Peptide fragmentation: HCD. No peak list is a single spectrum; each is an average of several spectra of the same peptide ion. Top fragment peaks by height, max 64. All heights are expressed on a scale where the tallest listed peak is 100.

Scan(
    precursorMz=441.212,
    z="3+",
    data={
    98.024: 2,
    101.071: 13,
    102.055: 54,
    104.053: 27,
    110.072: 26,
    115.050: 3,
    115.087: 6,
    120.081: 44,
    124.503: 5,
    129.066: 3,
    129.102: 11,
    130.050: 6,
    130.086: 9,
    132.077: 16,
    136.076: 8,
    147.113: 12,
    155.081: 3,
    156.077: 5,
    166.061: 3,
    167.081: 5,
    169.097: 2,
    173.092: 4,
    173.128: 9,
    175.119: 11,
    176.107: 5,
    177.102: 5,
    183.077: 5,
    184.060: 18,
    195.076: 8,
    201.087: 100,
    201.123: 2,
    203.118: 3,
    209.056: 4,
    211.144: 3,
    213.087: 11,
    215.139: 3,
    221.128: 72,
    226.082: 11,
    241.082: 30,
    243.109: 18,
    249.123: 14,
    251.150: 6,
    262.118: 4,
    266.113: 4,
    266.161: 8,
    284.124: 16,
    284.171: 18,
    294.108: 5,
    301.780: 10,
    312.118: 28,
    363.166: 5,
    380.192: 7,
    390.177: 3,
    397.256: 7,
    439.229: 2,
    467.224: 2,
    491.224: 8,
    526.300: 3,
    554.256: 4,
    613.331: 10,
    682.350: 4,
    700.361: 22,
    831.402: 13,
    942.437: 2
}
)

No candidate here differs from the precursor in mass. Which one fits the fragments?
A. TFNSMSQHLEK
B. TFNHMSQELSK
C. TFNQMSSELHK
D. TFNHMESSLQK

TFNQMSSELHK, choice C.

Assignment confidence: almost certain, 99%
Identified fragments:
101.071  immonium Q
102.055  immonium E
104.053  immonium M
110.072  immonium H
120.081  immonium F
129.102  y1-H2O
130.086  y1-NH3
147.113  y1
221.128  a2
249.123  b2
266.161  y2-H2O
284.171  y2
363.166  b3
380.192  internal ELH
390.177  internal FNQ
397.256  y3
467.224  internal SELH
491.224  b4
526.300  y4
613.331  y5
682.350  y6-H2O
700.361  y6
831.402  y7
942.437  y8-NH3